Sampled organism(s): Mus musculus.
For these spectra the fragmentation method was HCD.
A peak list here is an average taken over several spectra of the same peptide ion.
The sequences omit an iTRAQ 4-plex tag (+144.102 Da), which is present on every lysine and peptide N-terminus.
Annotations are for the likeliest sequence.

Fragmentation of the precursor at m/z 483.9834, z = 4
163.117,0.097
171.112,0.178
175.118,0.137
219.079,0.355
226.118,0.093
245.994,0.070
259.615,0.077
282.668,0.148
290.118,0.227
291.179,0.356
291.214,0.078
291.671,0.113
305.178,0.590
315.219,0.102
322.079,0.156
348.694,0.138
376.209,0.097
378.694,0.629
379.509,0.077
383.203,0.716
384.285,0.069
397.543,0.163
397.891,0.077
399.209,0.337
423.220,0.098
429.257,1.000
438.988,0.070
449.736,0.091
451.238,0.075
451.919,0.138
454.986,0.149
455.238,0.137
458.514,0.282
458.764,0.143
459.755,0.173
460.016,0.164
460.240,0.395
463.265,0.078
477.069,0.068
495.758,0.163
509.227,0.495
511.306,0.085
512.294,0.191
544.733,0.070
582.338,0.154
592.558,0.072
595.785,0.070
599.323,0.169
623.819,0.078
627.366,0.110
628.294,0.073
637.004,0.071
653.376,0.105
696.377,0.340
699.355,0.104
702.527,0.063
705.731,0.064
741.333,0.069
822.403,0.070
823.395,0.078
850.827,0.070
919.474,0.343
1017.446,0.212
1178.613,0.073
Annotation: 175.118: y1, 219.079: internal-M[+15.9949]A, 226.118: internal-APG, 290.118: internal-M[+15.9949]AA, 315.219: b2, 322.079: internal-PGS[+79.9663], 348.694: y6 2+, 383.203: y7-H3PO4 2+, 399.209: y3, 429.257: b3, 460.240: y9-H3PO4 2+, 495.758: y10-H3PO4 2+, 509.227: y9 2+, 512.294: y4, 599.323: y5, 627.366: b5, 696.377: y6, 919.474: y9-H3PO4, 1017.446: y9
Plausible peptides:
1) AVNPTM[+15.9949]AAPGS[+79.9663]PSLSHR 99%
Modified residues: oxidation on M6 and phosphorylation on S11; Matched intensity: 49%; Protein's organism: Mus musculus; Order not fixed by the main ion series: A1-V2, P4-T5, M6-A8, P9-S11, S15-H16